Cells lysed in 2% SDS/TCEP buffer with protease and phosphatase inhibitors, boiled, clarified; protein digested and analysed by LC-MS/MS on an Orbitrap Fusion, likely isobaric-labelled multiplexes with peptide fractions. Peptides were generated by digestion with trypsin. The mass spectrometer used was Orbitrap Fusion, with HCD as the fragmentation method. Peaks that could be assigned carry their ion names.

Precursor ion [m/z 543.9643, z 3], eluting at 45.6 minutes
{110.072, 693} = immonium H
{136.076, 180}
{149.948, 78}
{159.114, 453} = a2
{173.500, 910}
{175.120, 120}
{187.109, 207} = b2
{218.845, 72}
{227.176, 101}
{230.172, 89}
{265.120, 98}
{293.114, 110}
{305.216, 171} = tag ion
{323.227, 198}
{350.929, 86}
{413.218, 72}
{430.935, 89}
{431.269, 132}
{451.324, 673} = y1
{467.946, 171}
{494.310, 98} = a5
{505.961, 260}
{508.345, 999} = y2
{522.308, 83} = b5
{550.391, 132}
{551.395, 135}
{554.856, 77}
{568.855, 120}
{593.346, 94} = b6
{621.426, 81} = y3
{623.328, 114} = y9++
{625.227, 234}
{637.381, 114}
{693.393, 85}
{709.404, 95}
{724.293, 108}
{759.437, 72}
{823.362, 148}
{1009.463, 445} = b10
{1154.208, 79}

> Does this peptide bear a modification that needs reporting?
Yes (a TMTpro tag on K13).

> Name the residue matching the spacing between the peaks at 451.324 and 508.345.
Observed 57.021, residue mass 57.021, matched to glycine (G).

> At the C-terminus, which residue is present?
The residue is lysine (K).

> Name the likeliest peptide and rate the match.
#1 SVVVHAGEDDLGK(+304.21)	99%

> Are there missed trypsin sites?
No site was missed.